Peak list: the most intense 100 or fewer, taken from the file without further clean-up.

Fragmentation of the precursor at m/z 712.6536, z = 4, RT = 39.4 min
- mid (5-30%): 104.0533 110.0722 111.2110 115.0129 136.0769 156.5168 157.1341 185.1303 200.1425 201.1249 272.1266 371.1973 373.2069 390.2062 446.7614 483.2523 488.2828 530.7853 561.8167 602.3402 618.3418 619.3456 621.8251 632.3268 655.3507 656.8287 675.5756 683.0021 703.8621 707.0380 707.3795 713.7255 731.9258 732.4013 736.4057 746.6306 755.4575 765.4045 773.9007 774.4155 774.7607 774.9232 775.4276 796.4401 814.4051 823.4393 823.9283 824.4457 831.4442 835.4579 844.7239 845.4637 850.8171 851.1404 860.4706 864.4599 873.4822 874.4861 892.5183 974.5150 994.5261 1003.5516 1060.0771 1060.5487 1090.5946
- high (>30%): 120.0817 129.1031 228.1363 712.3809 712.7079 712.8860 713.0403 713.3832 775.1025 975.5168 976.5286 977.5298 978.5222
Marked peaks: 120.0817 (imm. F) | 228.1363 (b3) | 755.4575 (y8) | 860.4706 (y16²⁺) | 561.8167 (y11²⁺) | 892.5183 (y9) | 200.1425 (a3) | 796.4401 (y15²⁺) | 110.0722 (imm. H) | 488.2828 (y14³⁺) | 731.9258 (y14²⁺) | 774.7607 (y21³⁺) | 446.7614 (y9²⁺) | 736.4057 (b8-H2O) | 104.0533 (imm. M)
Interpretation: GAVANLVEKVFQENIIMVHPAVKGGRA, 0.90
Mods: none
Chemical formula: C127H211N37O35S
Theoretical neutral mass: 2846.5589 Da
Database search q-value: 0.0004

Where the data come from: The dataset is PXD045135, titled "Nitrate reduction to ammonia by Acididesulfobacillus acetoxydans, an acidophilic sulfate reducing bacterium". Sample organism: Acididesulfobacillus acetoxydans. The sample: strain: DSM 29876; material: cells; medium: anoxic basal medium with glycerol and yeast extract; time: mid-exponential phase; treatment: sulfate as electron acceptor (20 mM sulfate). For digestion, trypsin was used. Which instrument and fragmentation? Orbitrap Exploris 480 and HCD.